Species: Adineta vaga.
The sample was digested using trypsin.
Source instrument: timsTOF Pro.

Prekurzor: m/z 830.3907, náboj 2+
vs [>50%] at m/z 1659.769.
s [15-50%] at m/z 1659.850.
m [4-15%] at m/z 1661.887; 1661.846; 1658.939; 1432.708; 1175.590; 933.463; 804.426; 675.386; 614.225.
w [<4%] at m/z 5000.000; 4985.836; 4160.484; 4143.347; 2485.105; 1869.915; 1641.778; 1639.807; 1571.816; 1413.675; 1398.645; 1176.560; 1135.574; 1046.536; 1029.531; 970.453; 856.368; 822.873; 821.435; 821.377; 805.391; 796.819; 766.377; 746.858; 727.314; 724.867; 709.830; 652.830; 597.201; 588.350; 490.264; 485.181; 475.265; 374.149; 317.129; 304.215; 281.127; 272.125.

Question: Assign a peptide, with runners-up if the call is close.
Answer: (pyro)-QGGMQELEESLGDRK - 0.99

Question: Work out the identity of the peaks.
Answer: 1659.769 precursor | 614.225 b6 | 933.463 y8 | 675.386 y6 | 1175.590 y10 | 804.426 y7 | 727.314 b7 | 475.265 y4 | 1046.536 y9 | 485.181 b5 | 588.350 y5 | 1029.531 y9-NH3 | 821.377 precursor-H2O^2+ | 317.129 GMQ internal | 597.201 b6-NH3 | 374.149 GGMQ internal

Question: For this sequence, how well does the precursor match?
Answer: That is an error of +5.9 ppm, since the calculated m/z is 830.3858.

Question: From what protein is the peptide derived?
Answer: Uncharacterized protein (EDS130_LOCUS8892, A0A813YE61, Adineta ricciae), residues 205 to 219; the same sequence is also encoded elsewhere (other genes: 1).